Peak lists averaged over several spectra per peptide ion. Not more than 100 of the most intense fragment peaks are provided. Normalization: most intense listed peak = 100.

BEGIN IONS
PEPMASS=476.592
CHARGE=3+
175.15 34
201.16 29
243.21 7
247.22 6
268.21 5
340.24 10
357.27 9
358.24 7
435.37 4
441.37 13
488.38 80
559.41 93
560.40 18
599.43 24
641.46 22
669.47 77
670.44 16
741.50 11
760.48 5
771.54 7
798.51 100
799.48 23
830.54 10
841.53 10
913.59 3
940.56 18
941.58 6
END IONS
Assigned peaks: 175.15 y1 +R; 488.38 y4 +LEA; 559.41 y5 +A; 830.54 y8 +AEA; 669.47 b6; 798.51 b7 +E; 435.37 b8++ +A; 940.56 b9 +A; 357.27 y3-H2O; 741.50 y7-H2O; 268.21 b2-NH3; 441.37 a4; 641.46 a6; 841.53 a8; 560.40 y5 M+1; 670.44 b6 M+1; 799.48 b7 M+1
Sequence: RQLAEAEAALEAR
Conf.: 99%
Chemical formula: C59H102N20O21
Order taken from the database: R1-E5, L10-A12

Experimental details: The sample was taken from Zea mays. Frag. method: HCD. MS2 resolution: low (0.5 m/z tolerance).